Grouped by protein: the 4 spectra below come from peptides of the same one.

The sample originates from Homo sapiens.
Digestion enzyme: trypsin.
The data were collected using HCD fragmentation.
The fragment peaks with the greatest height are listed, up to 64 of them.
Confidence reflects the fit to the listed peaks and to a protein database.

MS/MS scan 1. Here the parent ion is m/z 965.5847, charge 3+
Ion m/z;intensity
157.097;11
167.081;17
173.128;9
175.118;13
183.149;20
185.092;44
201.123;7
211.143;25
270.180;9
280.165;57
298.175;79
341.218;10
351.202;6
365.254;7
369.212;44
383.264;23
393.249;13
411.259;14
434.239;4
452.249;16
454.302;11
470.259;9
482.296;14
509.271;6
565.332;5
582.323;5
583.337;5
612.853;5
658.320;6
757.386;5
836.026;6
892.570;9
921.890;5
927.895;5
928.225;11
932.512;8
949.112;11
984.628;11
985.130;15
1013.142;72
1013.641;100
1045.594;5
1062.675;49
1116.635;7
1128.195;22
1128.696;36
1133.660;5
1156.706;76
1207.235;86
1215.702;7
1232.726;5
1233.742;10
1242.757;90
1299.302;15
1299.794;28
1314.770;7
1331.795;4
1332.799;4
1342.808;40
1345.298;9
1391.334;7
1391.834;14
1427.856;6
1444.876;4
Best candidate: IPSIATGMVGALLLLLVVALGIGLFMRR
Confidence: 0.99
Annotation:
m/z 157.10: internal VG
m/z 167.08: internal PS-H2O
m/z 173.13: internal SI-CO
m/z 175.12: y1
m/z 183.15: a2
m/z 185.09: internal PS
m/z 201.12: internal SI
m/z 211.14: b2
m/z 270.18: a3
m/z 280.17: b3-H2O
m/z 298.18: b3
m/z 341.22: internal VGAL
m/z 369.21: internal PSIA
m/z 383.26: a4
m/z 393.25: b4-H2O
m/z 411.26: b4
m/z 454.30: a5
m/z 470.26: internal PSIAT
m/z 482.30: b5
m/z 565.33: b6-H2O
m/z 836.03: y15++
m/z 892.57: y16++
m/z 927.90: y27+++
m/z 928.23: y27+++ isotope
m/z 932.51: y8-NH3
m/z 949.11: y17++
m/z 984.63: y18++
m/z 985.13: y18++ isotope
m/z 1013.14: y19++
m/z 1013.64: y19++ isotope
m/z 1045.59: y9-NH3
m/z 1062.68: y20++
m/z 1116.64: y10-NH3
m/z 1128.20: y21++
m/z 1128.70: y21++ isotope
m/z 1133.66: y10
m/z 1156.71: y22++
m/z 1207.24: y23++
m/z 1215.70: y11-NH3
m/z 1232.73: y11
m/z 1233.74: y24-H2O++
m/z 1242.76: y24++
m/z 1299.30: y25++
m/z 1299.79: y25++ isotope
m/z 1314.77: y12-NH3
m/z 1331.80: y12
m/z 1332.80: y12 isotope
m/z 1342.81: y26++
m/z 1391.33: y27++
m/z 1391.83: y27++ isotope
m/z 1427.86: y13-NH3
m/z 1444.88: y13

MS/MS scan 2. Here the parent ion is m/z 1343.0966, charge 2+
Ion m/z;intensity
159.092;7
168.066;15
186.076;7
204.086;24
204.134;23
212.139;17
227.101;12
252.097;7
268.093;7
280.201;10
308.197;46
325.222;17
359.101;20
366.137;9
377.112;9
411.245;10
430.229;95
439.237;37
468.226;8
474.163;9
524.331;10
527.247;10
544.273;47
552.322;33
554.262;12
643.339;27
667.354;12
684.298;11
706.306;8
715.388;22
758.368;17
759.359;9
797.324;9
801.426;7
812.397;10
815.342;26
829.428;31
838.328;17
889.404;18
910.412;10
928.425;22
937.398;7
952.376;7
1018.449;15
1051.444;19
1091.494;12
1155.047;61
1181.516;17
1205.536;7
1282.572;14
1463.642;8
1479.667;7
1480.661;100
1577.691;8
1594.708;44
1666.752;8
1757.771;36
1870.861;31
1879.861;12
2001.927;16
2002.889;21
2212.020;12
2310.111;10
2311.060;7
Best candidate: DTC[Carbamidomethyl]PPLMLYNPTTYQ[Deamidated]MDVNPEGK
Confidence: 0.99
Annotation:
m/z 204.13: y2
m/z 227.10: internal PE
m/z 308.20: internal PPL
m/z 359.10: b3-H2O
m/z 377.11: b3
m/z 430.23: y4
m/z 439.24: internal PPLM
m/z 468.23: internal C[Carbamidomethyl]PPL
m/z 474.16: b4
m/z 527.25: y5-NH3
m/z 544.27: y5
m/z 552.32: internal PPLML
m/z 643.34: y6
m/z 684.30: b6
m/z 715.39: internal PPLMLY
m/z 758.37: y7
m/z 797.32: b7-H2O
m/z 815.34: b7
m/z 889.40: y8
m/z 910.41: b8-H2O
m/z 928.43: b8
m/z 1018.45: y9
m/z 1091.49: b9
m/z 1155.05: y20++
m/z 1181.52: y10
m/z 1205.54: b10
m/z 1282.57: y11
m/z 1463.64: y13-NH3
m/z 1480.66: y13
m/z 1577.69: y14-NH3
m/z 1594.71: y14
m/z 1757.77: y15
m/z 1870.86: y16
m/z 2212.02: y19

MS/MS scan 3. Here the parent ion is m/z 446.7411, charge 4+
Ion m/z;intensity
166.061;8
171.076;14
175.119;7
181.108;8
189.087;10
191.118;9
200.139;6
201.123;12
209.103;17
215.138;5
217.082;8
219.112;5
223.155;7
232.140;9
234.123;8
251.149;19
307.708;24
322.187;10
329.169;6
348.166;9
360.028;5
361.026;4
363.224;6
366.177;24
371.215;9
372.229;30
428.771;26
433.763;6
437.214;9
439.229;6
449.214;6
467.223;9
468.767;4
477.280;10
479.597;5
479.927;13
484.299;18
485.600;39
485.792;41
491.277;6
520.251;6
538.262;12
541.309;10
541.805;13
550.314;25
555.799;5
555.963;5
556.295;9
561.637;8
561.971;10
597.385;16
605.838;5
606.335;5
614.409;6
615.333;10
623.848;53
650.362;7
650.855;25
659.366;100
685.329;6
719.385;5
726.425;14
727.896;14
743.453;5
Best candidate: TDLHAFENLEIIRGR
Confidence: 0.99
Annotation:
m/z 175.12: y1
m/z 181.11: internal HA-CO
m/z 189.09: a2
m/z 191.12: internal AF-CO
m/z 209.10: internal HA
m/z 217.08: b2
m/z 219.11: internal AF
m/z 223.16: internal LH-CO
m/z 232.14: y2
m/z 251.15: internal LH
m/z 307.71: y5++
m/z 322.19: internal LHA
m/z 363.22: y6-H2O++
m/z 366.18: internal DLH
m/z 371.22: y3-NH3
m/z 372.23: y6++
m/z 428.77: y7++
m/z 437.21: internal DLHA
m/z 439.23: a4
m/z 449.21: b4-H2O
m/z 467.22: b4
m/z 477.28: y8-NH3++
m/z 484.30: y4-NH3
m/z 485.60: y12+++
m/z 485.79: y8++
m/z 520.25: b5-H2O
m/z 538.26: b5
m/z 541.31: y9-H2O++
m/z 541.81: y9-NH3++
m/z 550.31: y9++
m/z 561.64: y14+++
m/z 561.97: y14+++ isotope
m/z 597.39: y5-NH3
m/z 614.41: y5
m/z 615.33: y10-NH3++
m/z 623.85: y10++
m/z 650.36: y11-H2O++
m/z 650.86: y11-NH3++
m/z 659.37: y11++
m/z 685.33: b6
m/z 719.39: y12-NH3++
m/z 726.43: y6-NH3
m/z 727.90: y12++
m/z 743.45: y6

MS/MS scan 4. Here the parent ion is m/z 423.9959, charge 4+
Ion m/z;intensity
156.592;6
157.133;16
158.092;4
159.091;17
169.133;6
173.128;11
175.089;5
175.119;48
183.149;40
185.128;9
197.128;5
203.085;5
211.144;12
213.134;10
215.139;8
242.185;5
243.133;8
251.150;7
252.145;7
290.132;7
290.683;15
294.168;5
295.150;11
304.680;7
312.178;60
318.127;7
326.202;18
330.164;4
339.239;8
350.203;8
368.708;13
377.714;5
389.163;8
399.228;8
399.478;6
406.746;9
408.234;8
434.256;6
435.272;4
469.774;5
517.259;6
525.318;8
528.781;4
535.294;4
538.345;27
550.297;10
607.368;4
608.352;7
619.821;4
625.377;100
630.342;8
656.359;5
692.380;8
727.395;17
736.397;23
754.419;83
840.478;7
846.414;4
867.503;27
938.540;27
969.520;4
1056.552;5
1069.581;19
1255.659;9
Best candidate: VPIKWMALESILHR
Confidence: 0.99
Annotation:
m/z 156.59: y2++
m/z 157.13: internal AL-CO
m/z 158.09: y1-NH3
m/z 159.09: Imm-W
m/z 169.13: a2
m/z 175.09: internal MA-CO
m/z 175.12: y1
m/z 185.13: internal AL
m/z 197.13: b2
m/z 203.09: internal MA
m/z 211.14: b4-NH3++
m/z 213.13: y3++
m/z 215.14: internal LE-CO
m/z 242.19: internal IK
m/z 243.13: internal LE
m/z 251.15: internal LH
m/z 252.15: y6+++
m/z 290.13: internal WM-CO
m/z 294.17: y2-H2O
m/z 295.15: y2-NH3
m/z 304.68: y5-NH3++
m/z 312.18: y2
m/z 318.13: internal WM
m/z 330.16: internal LES
m/z 339.24: internal PIK
m/z 368.71: y6-H2O++
m/z 377.71: y6++
m/z 389.16: internal WMA
m/z 399.23: y13++++
m/z 399.48: y13++++ isotope
m/z 408.23: y3-NH3
m/z 434.26: y7++
m/z 469.77: y8++
m/z 517.26: internal KWMA
m/z 525.32: internal PIKW
m/z 535.29: y9++
m/z 538.35: y4
m/z 608.35: y5-NH3
m/z 619.82: y10-NH3++
m/z 625.38: y5
m/z 656.36: internal PIKWM
m/z 692.38: y11++
m/z 727.40: internal PIKWMA
m/z 754.42: y6
m/z 867.50: y7
m/z 938.54: y8
m/z 1069.58: y9
m/z 1255.66: y10

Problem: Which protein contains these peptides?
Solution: Epidermal growth factor receptor (EGFR, P00533).

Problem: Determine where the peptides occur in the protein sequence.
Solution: DTCPPLMLYNPTTYQMDVNPEGK (262-284), TDLHAFENLEIIRGR (415-429), IPSIATGMVGALLLLLVVALGIGLFMRR (643-670), VPIKWMALESILHR (876-889).

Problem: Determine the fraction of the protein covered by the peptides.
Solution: covered=80; length=1210 residues; coverage=7%